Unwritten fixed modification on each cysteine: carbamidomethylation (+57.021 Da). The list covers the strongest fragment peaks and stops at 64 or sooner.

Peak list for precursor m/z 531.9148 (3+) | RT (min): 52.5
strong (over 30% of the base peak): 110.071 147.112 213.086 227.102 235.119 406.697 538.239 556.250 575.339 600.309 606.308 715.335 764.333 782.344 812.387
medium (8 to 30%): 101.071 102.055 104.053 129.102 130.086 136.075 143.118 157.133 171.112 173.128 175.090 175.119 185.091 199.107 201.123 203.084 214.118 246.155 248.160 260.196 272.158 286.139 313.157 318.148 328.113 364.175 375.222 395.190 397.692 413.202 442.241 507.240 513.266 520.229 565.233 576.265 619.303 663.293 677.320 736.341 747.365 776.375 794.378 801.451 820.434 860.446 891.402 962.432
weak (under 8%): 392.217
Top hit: HPFSSPEPDSAGHTK
ID confidence: 0.99
Competing matches: nothing close
Chemical formula: C69H100N20O24
Calculated mass: 1592.7219 Da
Mass error: +0.4 ppm
Bond coverage: 8 of 14
Protein: Mucin-16 (MUC16, Q8WXI7)
Residues: 705-719
Observed mass: 1592.723 Da
Residues whose order the peaks leave open: H1-P2, F3-S5, P6-E7, S10-A11, G12-H13
Annotated peaks:
mz,ion
102.055,imm. E
110.071,imm. H
129.102,y1-H2O+
130.086,y1-NH3+
147.112,y1+
185.091,internal SP
199.107,internal PE-CO
213.086,internal PD
227.102,internal PE
235.119,b2+
248.160,y2+
318.148,b6-H2O++
364.175,b3-H2O+
397.692,y8-H2O++
406.697,y8++
442.241,y4+
538.239,b5-H2O+
556.250,b5+
565.233,internal PDSAGH
600.309,y6+
715.335,y7+
764.333,b7-H2O+
782.344,b7+
794.378,y8-H2O+
812.387,y8+

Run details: Organism: Homo sapiens. Sample conditions: material: primary fallopian tube epithelial cells. The sample was digested using trypsin. The technique used to fragment the peptides was HCD.